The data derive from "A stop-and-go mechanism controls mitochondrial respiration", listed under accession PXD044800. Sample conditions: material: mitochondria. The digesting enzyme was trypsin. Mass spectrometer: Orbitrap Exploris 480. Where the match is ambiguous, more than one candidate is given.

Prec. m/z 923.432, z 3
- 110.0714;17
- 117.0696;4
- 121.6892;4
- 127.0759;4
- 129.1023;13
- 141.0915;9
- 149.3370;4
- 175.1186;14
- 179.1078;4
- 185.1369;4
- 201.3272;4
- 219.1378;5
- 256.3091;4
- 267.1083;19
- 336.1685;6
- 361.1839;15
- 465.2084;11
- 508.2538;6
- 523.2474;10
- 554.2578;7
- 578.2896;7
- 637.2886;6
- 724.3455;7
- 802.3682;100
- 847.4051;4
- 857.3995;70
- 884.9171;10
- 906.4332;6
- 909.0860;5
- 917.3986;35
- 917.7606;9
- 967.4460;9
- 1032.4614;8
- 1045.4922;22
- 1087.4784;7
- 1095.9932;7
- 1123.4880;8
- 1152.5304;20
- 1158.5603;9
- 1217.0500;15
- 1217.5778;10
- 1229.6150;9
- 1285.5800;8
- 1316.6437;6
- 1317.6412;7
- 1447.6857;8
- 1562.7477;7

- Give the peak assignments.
  175.1186 [y1 +R]; 361.1839 [y3 +AD]; 802.3682 [y7]; 917.3986 [y8 +D]; 1045.4922 [y9 +K]; 523.2474 [y9²⁺]; 1158.5603 [y10 +L]; 1229.6150 [y11 +A]; 1316.6437 [y12 +S]; 1447.6857 [y13 +M]; 724.3455 [y13²⁺]; 967.4460 [y18²⁺]; 1095.9932 [y20²⁺ +QE]; 1152.5304 [y21²⁺ +I]; 1217.0500 [y22²⁺ +E]; 1285.5800 [y23²⁺ +H]; 857.3995 [y23³⁺]; 336.1685 [b3 +TPH]; 465.2084 [b4 +E]; 578.2896 [b5 +I]; 906.4332 [b8 +QEA]; 554.2578 [b10²⁺ +NS]; 1087.4784 [y20-NH3²⁺]; 917.7606 [prec-NH3³⁺]; 267.1083 [internal HE]; 508.2538 [internal HEIQ]; 110.0714 [imm. H]; 1317.6412 [y12 isotope]

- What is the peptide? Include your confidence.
  TPHEIQEANSVDMSALKDPQTDADR (99%)